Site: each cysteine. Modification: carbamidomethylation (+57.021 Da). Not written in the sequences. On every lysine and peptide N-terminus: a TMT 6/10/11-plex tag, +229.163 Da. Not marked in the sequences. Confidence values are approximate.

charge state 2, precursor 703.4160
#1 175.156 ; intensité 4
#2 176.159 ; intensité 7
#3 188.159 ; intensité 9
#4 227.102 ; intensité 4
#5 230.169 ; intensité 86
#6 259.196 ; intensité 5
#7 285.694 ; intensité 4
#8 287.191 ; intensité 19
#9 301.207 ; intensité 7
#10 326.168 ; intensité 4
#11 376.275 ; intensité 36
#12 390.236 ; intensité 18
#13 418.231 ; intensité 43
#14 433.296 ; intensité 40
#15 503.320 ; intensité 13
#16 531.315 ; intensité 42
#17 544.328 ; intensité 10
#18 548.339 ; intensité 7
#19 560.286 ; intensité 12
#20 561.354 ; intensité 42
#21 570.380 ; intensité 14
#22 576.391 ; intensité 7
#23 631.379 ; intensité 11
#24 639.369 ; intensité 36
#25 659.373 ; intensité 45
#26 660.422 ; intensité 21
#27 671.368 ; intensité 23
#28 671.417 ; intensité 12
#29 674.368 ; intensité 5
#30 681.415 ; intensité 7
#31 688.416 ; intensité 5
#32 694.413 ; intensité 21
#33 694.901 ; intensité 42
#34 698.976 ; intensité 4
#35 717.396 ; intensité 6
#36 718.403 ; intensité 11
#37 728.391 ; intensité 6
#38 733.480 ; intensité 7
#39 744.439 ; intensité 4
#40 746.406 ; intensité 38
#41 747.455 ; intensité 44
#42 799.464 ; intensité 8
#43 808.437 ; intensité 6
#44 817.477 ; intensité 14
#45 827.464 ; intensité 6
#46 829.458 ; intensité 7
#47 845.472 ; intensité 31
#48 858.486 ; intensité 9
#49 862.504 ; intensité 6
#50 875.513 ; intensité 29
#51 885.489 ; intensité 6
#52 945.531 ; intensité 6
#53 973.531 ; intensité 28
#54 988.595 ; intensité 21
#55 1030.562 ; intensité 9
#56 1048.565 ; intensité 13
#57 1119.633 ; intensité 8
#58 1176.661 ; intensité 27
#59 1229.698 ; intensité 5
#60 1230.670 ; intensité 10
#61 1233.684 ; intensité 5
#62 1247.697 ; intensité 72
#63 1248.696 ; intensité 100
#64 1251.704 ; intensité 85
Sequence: GMLQSVQGK [99%]
Mods: only the fixed ones; Molecular formula: C55[13C]8H110N14[15N]2O17S; Calculated monoisotopic mass: 1404.8165 Da; Precursor error: +0.7 ppm; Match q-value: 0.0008; Species: Felis catus; Specificity: one end was not made by the enzyme; Residues whose order the peaks leave open: none
Interpreted peaks:
#1 175.156 ; intensité 4 [n/a]
#2 176.159 ; intensité 7 [n/a]
#3 188.159 ; intensité 9 [n/a]
#4 227.102 ; intensité 4 [n/a]
#5 230.169 ; intensité 86 [intact tag]
#6 259.196 ; intensité 5 [a(1)]
#7 285.694 ; intensité 4 [n/a]
#8 287.191 ; intensité 19 [b(1)]
#9 301.207 ; intensité 7 [n/a]
#10 326.168 ; intensité 4 [n/a]
#11 376.275 ; intensité 36 [y(1)]
#12 390.236 ; intensité 18 [a(2)]
#13 418.231 ; intensité 43 [b(2)]
#14 433.296 ; intensité 40 [y(2)]
#15 503.320 ; intensité 13 [a(3)]
#16 531.315 ; intensité 42 [b(3)]
#17 544.328 ; intensité 10 [y(3)-NH3]
#18 548.339 ; intensité 7 [n/a]
#19 560.286 ; intensité 12 [n/a]
#20 561.354 ; intensité 42 [y(3)]
#21 570.380 ; intensité 14 [n/a]
#22 576.391 ; intensité 7 [n/a]
#23 631.379 ; intensité 11 [a(4)]
#24 639.369 ; intensité 36 [n/a]
#25 659.373 ; intensité 45 [b(4)]
#26 660.422 ; intensité 21 [y(4)]
#27 671.368 ; intensité 23 [n/a]
#28 671.417 ; intensité 12 [n/a]
#29 674.368 ; intensité 5 [n/a]
#30 681.415 ; intensité 7 [n/a]
#31 688.416 ; intensité 5 [n/a]
#32 694.413 ; intensité 21 [precursor-H2O++]
#33 694.901 ; intensité 42 [precursor-NH3++]
#34 698.976 ; intensité 4 [n/a]
#35 717.396 ; intensité 6 [n/a]
#36 718.403 ; intensité 11 [n/a]
#37 728.391 ; intensité 6 [b(5)-H2O]
#38 733.480 ; intensité 7 [n/a]
#39 744.439 ; intensité 4 [n/a]
#40 746.406 ; intensité 38 [b(5)]
#41 747.455 ; intensité 44 [y(5)]
#42 799.464 ; intensité 8 [n/a]
#43 808.437 ; intensité 6 [n/a]
#44 817.477 ; intensité 14 [a(6)]
#45 827.464 ; intensité 6 [b(6)-H2O]
#46 829.458 ; intensité 7 [n/a]
#47 845.472 ; intensité 31 [b(6)]
#48 858.486 ; intensité 9 [y(6)-NH3]
#49 862.504 ; intensité 6 [n/a]
#50 875.513 ; intensité 29 [y(6)]
#51 885.489 ; intensité 6 [n/a]
#52 945.531 ; intensité 6 [a(7)]
#53 973.531 ; intensité 28 [b(7)]
#54 988.595 ; intensité 21 [y(7)]
#55 1030.562 ; intensité 9 [b(8)]
#56 1048.565 ; intensité 13 [n/a]
#57 1119.633 ; intensité 8 [y(8)]
#58 1176.661 ; intensité 27 [n/a]
#59 1229.698 ; intensité 5 [n/a]
#60 1230.670 ; intensité 10 [n/a]
#61 1233.684 ; intensité 5 [n/a]
#62 1247.697 ; intensité 72 [n/a]
#63 1248.696 ; intensité 100 [n/a]
#64 1251.704 ; intensité 85 [n/a]

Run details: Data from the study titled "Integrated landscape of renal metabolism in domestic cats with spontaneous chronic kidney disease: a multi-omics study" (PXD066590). Sample origin: Felis catus. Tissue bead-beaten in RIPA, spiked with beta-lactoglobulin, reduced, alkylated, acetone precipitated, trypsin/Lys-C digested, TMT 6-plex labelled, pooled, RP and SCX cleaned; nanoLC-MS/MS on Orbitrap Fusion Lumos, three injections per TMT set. Experimental condition: material: kidney cortex. The enzyme used for digestion was trypsin. Source instrument: Orbitrap Fusion Lumos.